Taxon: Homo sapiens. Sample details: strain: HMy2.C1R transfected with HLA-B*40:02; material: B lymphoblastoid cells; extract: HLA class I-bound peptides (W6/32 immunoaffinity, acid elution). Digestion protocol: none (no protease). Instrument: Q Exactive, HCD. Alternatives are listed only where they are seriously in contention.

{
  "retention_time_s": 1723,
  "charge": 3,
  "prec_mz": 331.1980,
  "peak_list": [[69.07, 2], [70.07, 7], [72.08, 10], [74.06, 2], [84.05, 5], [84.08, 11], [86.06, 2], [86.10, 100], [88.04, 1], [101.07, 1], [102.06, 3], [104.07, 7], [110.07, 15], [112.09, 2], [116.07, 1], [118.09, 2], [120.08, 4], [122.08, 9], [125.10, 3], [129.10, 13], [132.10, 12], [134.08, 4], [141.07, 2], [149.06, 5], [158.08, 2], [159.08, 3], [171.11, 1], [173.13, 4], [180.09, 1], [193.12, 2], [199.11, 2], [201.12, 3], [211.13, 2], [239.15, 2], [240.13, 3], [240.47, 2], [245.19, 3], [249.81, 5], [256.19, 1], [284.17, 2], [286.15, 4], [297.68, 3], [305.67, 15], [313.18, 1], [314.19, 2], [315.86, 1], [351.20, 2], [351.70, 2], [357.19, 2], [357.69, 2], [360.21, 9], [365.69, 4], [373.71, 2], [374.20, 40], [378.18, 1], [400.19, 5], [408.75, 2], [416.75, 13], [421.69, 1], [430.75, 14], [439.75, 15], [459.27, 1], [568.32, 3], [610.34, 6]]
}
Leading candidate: REAPRHLL (99%)
Mods: none; Chemical formula: C43H74N16O11; Calculated monoisotopic mass: 990.5723 Da; Error: -0.1 ppm; Explained intensity: 56%; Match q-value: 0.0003; Source protein: Ribonuclease P protein subunit p40 (RPP40, O75818); Protein positions: 8-15
Explained peaks:
132.10 → y1
245.19 → y2
286.15 → b2
357.19 → b3
610.34 → b5
305.67 → b5^2
374.20 → b6^2
430.75 → b7^2
365.69 → b6-NH3^2
70.07 → P immonium
84.05 → E-H2O immonium
86.10 → L/I immonium
102.06 → E immonium
110.07 → H immonium
112.09 → R-NH3 immonium